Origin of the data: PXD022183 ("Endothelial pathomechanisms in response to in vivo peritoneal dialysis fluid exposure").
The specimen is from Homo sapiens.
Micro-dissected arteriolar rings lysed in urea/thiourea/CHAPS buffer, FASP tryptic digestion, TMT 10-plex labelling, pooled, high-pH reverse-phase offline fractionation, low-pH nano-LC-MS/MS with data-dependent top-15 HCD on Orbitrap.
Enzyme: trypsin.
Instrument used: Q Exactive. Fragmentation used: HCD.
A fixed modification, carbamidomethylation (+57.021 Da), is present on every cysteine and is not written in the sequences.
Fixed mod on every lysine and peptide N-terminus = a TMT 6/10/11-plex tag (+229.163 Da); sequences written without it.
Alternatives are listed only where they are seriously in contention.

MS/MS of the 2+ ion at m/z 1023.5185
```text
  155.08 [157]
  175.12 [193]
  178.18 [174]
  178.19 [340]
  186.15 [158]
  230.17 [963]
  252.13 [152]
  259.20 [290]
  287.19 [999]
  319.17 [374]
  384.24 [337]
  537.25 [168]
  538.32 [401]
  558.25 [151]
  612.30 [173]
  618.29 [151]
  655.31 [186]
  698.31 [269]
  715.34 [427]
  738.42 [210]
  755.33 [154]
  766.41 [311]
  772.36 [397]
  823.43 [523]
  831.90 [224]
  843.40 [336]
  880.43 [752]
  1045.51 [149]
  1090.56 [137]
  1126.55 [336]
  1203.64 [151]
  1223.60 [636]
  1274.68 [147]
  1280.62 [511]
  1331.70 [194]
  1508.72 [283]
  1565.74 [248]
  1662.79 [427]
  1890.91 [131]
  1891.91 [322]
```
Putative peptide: GPPGPMGPP[+15.9949]GLAGPP[+15.9949]GESGR (0.70)
Neutral mass: 2045.022 Da
Interpreted peaks: internal PG 155.08, y(1) 175.12, whole tag 230.17, internal PPG 252.13, a(1) 259.20, b(1) 287.19, y(3) 319.17, b(2) 384.24, internal PPGPMG 537.25, b(4) 538.32, y(13)²⁺ 612.30, y(6) 618.29, y(7)-NH3 698.31, y(7) 715.34, a(6) 738.42, y(8)-NH3 755.33, b(6) 766.41, y(8) 772.36, b(7) 823.43, y(18)²⁺ 831.90, y(9) 843.40, y(19)²⁺ 880.43, b(10) 1090.56, y(12) 1126.55, b(11) 1203.64, y(13) 1223.60, b(12) 1274.68, y(14) 1280.62, b(13) 1331.70, y(16) 1508.72, y(17) 1565.74, y(18) 1662.79